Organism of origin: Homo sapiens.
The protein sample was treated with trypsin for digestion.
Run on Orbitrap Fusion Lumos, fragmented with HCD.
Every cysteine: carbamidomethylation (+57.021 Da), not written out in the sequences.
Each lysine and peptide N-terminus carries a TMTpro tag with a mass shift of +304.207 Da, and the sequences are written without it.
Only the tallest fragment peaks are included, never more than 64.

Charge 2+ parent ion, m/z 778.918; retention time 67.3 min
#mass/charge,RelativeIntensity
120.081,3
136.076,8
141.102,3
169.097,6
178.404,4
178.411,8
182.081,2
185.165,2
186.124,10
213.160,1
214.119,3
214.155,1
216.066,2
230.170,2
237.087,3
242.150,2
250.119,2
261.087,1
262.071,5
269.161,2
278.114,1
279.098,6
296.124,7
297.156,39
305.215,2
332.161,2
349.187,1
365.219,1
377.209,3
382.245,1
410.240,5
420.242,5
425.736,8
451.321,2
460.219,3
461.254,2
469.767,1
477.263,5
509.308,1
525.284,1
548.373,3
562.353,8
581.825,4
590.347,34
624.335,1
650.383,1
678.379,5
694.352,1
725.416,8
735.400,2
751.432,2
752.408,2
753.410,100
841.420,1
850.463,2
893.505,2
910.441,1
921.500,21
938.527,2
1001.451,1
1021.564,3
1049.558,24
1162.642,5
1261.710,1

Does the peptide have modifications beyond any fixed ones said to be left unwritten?
Modifications to report: none.

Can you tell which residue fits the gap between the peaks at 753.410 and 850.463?
gap=97.053; residue=proline (P); residue mass=97.053

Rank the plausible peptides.
#1 DGIYPAQLVNY (99%)

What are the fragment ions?
182.081 [y1+] | 296.124 [y2+] | 420.242 [b1+] | 477.263 [b2+] | 590.347 [b3+] | 753.410 [b4+] | 850.463 [b5+] | 921.500 [b6+] | 1049.558 [b7+] | 1162.642 [b8+] | 1261.710 [b9+] | 278.114 [y2-H2O+] | 279.098 [y2-NH3+] | 735.400 [b4-H2O+] | 562.353 [a3+] | 725.416 [a4+] | 893.505 [a6+] | 1021.564 [a7+] | 141.102 [int(PA-CO)] | 169.097 [int(PA)] | 185.165 [int(LV-CO)] | 186.124 [int(VN-CO)] | 213.160 [int(LV)] | 214.119 [int(VN)] | 214.155 [int(QL-CO)] | 242.150 [int(QL)] | 297.156 [int(PAQ)] | 332.161 [int(YPA)] | 410.240 [int(PAQL)] | 460.219 [int(YPAQ)] | 509.308 [int(PAQLV)] | 136.076 [immonium Y] | 305.215 [whole tag]

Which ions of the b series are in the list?
b1, b2, b3, b4, b5, b6, b7, b8 and b9.

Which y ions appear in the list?
y1 and y2.

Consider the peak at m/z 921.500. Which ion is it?
m/z 921.500 is due to b6+, that is, the first 6 residues (DGIYPA), charge 1+.